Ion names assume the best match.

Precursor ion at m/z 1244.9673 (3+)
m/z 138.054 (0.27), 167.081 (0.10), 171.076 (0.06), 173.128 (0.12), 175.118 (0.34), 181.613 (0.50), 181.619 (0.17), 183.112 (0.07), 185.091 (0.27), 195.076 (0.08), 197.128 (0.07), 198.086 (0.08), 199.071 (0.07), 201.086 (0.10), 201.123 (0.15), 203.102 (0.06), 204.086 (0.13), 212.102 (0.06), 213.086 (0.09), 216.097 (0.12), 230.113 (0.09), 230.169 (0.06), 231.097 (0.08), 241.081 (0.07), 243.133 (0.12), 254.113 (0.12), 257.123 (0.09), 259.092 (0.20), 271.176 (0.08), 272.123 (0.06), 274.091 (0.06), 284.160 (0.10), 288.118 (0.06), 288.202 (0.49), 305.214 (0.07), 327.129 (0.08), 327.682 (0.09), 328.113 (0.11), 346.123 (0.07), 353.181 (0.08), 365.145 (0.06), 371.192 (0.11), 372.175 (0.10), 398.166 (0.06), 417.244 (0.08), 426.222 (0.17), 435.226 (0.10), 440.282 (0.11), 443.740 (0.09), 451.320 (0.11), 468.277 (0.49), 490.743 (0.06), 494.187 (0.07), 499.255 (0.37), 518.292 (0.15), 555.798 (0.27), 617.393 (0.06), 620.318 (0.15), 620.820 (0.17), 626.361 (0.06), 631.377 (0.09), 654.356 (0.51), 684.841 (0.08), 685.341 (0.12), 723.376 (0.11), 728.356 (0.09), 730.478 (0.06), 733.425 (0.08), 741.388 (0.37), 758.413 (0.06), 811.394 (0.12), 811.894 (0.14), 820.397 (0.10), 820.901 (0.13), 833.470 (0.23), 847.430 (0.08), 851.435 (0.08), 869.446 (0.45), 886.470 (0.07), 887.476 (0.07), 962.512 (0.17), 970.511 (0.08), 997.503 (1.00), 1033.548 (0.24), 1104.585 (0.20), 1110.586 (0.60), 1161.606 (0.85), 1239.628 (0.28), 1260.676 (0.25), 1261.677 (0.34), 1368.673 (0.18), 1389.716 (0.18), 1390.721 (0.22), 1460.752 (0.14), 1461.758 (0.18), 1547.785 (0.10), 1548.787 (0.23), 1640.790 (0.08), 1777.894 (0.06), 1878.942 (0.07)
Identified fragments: 173.128 internal TV-CO, 175.118 y(1), 183.112 internal TV-H2O, 185.091 internal TT-H2O, 198.086 internal SQ-H2O, 201.086 internal AE, 201.123 internal TV, 203.102 internal TT, 212.102 internal TQ-H2O, 213.086 internal ET-H2O, 216.097 internal SQ, 230.113 internal TQ, 231.097 internal ET, 241.081 internal EE-H2O, 243.133 internal IE, 254.113 internal AAE-H2O, 257.123 internal QQ, 259.092 internal EE, 271.176 y(2)-NH3, 272.123 internal AAE, 288.118 internal SAE, 288.202 y(2), 305.214 whole tag, 328.113 internal EES-H2O, 346.123 internal EES, 353.181 internal QIE-H2O, 371.192 internal QIE, 372.175 internal IEE, 417.244 y(3), 440.282 a(1), 468.277 b(1), 518.292 y(4), 626.361 a(2), 631.377 y(5), 654.356 b(2), 723.376 b(3)-H2O, 741.388 b(3), 833.470 y(7), 851.435 b(4)-H2O, 869.446 b(4), 962.512 y(8), 997.503 b(5), 1033.548 y(9), 1104.585 y(10), 1110.586 b(6), 1161.606 y(11), 1239.628 b(7), 1260.676 y(12), 1261.677 y(12) isotope, 1368.673 b(8), 1389.716 y(13), 1390.721 y(13) isotope, 1460.752 y(14), 1461.758 y(14) isotope, 1547.785 y(15)
Proposed peptide: [+304.2071]-YWSQQIEESTTVVTTQSAEVGAAETTLTELR, probability 0.99
Mods: a TMTpro tag on the N-terminus
Molecular formula: C155[13C]7H259N39[15N]2O59
Theoretical neutral mass: 3731.8702 Da
Matched intensity: 68%
Cleavages seen: 22 of 30
Protein: Keratin, type I cytoskeletal 18 (KRT18, P05783)
Location: 270-300
Protein's organism: Homo sapiens
Observed mass: 3731.880 Da
Order taken from the database: S9-Q16

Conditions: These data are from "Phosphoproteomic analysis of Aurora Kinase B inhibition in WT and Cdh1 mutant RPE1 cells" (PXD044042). Origin (species): Homo sapiens. Recorded for this sample: strain: RPE1; material: cells; tmt mix: wild type and Cdh1 mutant, barasertib and untreated. Enzyme used for proteolysis: trypsin. Instrument: Orbitrap Eclipse, HCD.